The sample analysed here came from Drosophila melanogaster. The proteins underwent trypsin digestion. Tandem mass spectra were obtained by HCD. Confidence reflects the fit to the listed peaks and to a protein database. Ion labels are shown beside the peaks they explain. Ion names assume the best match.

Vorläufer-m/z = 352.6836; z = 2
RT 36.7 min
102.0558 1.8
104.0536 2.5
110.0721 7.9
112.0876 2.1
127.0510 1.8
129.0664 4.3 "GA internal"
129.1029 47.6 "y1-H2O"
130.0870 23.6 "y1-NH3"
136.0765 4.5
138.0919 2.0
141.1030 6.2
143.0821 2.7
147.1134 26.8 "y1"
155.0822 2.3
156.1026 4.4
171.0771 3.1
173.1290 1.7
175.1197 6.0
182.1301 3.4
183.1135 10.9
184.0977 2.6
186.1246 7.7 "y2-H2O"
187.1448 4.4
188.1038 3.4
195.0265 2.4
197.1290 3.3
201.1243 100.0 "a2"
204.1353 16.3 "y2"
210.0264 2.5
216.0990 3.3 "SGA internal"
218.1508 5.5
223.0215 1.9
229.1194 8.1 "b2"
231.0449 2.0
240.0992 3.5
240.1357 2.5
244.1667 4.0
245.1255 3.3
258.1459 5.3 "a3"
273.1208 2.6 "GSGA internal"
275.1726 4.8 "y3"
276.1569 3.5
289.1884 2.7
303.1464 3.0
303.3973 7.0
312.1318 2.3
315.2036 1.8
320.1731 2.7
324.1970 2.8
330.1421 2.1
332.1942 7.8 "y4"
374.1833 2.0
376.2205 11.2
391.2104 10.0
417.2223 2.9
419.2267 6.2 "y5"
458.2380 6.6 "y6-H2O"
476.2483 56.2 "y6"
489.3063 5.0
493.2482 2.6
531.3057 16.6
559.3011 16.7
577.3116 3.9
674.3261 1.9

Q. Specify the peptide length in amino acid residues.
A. It contains 8 residues.

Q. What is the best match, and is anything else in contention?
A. DLGSGAGK - secure

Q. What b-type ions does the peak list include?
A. b2.

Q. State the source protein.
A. ATP synthase F1 subunit epsilon (CG13551, Q8SYU1), residues 28 to 35 (other genes whose proteins hold it: 1).